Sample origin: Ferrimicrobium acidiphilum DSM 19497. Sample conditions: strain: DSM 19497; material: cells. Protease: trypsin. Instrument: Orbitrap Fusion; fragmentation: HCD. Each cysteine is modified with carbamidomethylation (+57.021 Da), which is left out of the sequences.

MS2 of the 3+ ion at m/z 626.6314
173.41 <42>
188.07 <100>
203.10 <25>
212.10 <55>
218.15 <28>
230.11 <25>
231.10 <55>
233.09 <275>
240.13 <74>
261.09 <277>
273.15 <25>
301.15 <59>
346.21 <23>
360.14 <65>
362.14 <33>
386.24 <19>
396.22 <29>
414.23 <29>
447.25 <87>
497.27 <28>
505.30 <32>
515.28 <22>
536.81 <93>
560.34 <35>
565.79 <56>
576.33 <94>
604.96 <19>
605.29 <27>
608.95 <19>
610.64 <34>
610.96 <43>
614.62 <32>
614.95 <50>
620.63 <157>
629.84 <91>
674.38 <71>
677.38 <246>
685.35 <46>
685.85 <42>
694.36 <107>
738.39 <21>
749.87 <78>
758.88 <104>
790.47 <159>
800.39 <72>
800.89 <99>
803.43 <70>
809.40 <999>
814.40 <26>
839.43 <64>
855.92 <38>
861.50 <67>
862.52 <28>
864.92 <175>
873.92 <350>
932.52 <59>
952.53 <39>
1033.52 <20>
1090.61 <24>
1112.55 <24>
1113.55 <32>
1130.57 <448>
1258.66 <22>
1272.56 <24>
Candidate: METEEKPTEENLTQAK
Est. probability: 0.99
Modified residues: none
Elemental formula: C77H128N20O32S
Precursor error: -0.0 ppm
Matched intensity: 72%
Cleavages seen: 13 of 15
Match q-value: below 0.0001
Protein: ATP synthase subunit beta (atpD1, A0A0D8FYN2)
Protein's organism: Ferrimicrobium acidiphilum
Fragment ions: y14 2+ at 809.40, y10 at 1130.57, y15 2+ at 873.92, b2 at 261.09, a2 at 233.09, y15-H2O 2+ at 864.92, precursor-H2O 3+ at 620.63, y12 2+ at 694.36, y13 2+ at 758.88, y14-NH3 2+ at 800.89, y11 2+ at 629.84, y4 at 447.25, y13-H2O 2+ at 749.87, y14-H2O 2+ at 800.39, y6 at 674.38, y7 at 803.43, ETE internal at 360.14, TQA internal at 301.15, y10 2+ at 565.79, TQ-H2O internal at 212.10, ET internal at 231.10, y12-H2O 2+ at 685.35, y12-NH3 2+ at 685.85, y5 at 560.34, b3 at 362.14, y10-NH3 at 1113.55, LTQA internal at 414.23, y2 at 218.15, TQ internal at 230.11, ET-CO internal at 203.10, y10-H2O at 1112.55, y3 at 346.21, y11 at 1258.66, y9 at 1033.52